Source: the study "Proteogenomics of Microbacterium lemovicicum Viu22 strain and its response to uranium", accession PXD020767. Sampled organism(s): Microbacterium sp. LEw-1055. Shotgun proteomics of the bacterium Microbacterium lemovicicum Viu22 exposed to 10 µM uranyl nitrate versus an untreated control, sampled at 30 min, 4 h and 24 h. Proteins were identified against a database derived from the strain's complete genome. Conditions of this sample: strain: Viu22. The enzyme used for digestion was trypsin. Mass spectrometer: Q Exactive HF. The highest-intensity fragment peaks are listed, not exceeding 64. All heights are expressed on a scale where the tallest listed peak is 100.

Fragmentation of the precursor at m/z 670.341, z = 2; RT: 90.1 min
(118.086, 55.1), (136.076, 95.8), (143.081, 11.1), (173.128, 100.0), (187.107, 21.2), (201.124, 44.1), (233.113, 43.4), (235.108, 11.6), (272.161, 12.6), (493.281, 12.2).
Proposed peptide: TVAASVVSSYAADV [0.90]
Mods: none | Elemental formula: C58H94N14O22 | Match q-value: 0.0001 | Measured neutral mass: 1338.667 Da
Annotation: 173.128 = a2; 136.076 = immonium Y; 118.086 = y1; 201.124 = b2; 233.113 = y2; 187.107 = internal SV; 272.161 = b3; 235.108 = internal YA; 143.081 = internal AA